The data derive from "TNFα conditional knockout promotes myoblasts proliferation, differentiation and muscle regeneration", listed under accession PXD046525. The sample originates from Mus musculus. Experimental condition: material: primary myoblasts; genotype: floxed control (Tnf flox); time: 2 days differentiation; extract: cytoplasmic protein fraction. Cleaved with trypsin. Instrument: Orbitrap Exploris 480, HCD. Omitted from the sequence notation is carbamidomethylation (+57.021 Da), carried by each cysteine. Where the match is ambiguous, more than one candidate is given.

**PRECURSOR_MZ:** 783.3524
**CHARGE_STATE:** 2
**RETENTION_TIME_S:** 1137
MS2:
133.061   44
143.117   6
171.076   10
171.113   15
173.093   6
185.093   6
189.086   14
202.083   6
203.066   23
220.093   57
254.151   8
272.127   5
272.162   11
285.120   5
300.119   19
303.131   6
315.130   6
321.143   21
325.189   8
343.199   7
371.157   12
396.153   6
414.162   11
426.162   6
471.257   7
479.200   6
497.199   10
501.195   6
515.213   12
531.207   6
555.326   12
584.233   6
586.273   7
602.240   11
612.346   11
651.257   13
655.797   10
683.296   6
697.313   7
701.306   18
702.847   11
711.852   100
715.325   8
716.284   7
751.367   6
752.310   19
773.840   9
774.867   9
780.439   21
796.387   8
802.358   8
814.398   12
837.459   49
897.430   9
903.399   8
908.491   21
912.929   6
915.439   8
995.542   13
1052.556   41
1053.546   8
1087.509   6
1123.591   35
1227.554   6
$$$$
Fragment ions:
| m/z | ion |
|---|---|
| 133.061 | y1 |
| 143.117 | a2 |
| 171.113 | b2 |
| 202.083 | y2-18 |
| 203.066 | y2-17 |
| 220.093 | y2 |
| 254.151 | b3-18 |
| 272.162 | b3 |
| 303.131 | y3-18 |
| 315.130 | internal AQD |
| 321.143 | y3 |
| 325.189 | b4-18 |
| 343.199 | b4 |
| 471.257 | b5 |
| 479.200 | y5 |
| 586.273 | b6 |
| 651.257 | y7 |
| 683.296 | b7-18 |
| 701.306 | b7 |
| 752.310 | y8 |
| 796.387 | b8-18 |
| 814.398 | b8 |
| 897.430 | b9-18 |
| 915.439 | b9 |
| 1087.509 | b11 |
| 1227.554 | b13-18 |
Hits:
#1 VATAQDDITGDGTTSN: 99%
Calculated mass: 1564.6853 Da
Precursor mass error: +3.2 ppm
Intensity explained: 38%
Cleavages seen: 12 of 15
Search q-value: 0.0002
Protein: T-complex protein 1 subunit zeta (Cct6a, P80317)
Location: 80-95
Observed mass: 1564.690 Da
Residues whose order the peaks leave open: V1-A2, G10-D11, G12-T13